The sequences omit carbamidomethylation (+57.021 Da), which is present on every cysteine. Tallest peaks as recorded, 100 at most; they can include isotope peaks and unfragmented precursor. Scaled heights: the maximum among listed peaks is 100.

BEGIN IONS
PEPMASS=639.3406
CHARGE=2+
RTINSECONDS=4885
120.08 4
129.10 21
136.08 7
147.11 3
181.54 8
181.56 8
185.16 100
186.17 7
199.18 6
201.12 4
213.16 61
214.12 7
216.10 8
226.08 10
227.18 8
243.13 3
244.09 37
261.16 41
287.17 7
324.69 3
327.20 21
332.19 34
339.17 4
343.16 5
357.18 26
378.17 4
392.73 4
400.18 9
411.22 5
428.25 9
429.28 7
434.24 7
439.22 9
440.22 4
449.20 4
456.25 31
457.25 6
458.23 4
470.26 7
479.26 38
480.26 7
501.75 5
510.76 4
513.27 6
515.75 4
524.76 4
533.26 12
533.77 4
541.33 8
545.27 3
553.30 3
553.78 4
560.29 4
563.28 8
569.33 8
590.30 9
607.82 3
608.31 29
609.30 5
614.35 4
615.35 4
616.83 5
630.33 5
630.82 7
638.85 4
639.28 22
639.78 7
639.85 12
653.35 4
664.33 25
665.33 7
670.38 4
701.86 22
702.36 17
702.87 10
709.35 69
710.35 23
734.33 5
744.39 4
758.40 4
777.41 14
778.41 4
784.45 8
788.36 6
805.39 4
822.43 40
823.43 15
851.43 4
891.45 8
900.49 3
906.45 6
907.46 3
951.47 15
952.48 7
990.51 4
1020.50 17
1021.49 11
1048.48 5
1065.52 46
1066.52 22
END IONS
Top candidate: IVNQ[+0.9840]PSSLFGSK
Probability correct: 0.99
Modifications: deamidation on Q4
Elemental formula: C57H92N14O19
Share of listed intensity explained: 50%
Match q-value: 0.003
Source protein: E3 ubiquitin-protein ligase HUWE1 (Huwe1, Q7TMY8)
Identified fragments:
y1: 147.11
y8: 822.43
y9: 951.47
y10: 1065.52
y10(2+): 533.26
b2: 213.16
b3: 327.20
b4: 456.25
b5: 553.30
y1-H2O: 129.10
y10-NH3: 1048.48
y10-NH3(2+): 524.76
b4-NH3: 439.22
b7-H2O: 709.35
a2: 185.16
a4: 428.25
precursor-H2O(2+): 630.33
precursor-NH3(2+): 630.82
SL internal: 201.12
VN internal: 214.12
NQ[+0.9840]-CO internal: 216.10
NQ[+0.9840] internal: 244.09
VNQ[+0.9840] internal: 343.16
VNQ[+0.9840]P internal: 440.22
F immonium: 120.08
a2 isotope: 186.17
b4 isotope: 457.25
y10(2+) isotope: 533.77
b7-H2O isotope: 710.35
y8 isotope: 823.43
y9 isotope: 952.48
y10 isotope: 1066.52

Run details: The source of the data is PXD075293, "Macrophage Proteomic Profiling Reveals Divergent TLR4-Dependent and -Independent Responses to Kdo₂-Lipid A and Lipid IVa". The sample material stems from Mus musculus. Conditions of this sample: strain: immortalized bone-marrow-derived macrophages (iBMDM); material: cells; genotype: wild type; treatment: Pam3CSK4 priming then transfected Kdo2-lipid A (double stimulation); time: 6 h priming then 24 h transfection. Digestion: trypsin. Spectra from LTQ Orbitrap Elite, fragmentation method HCD.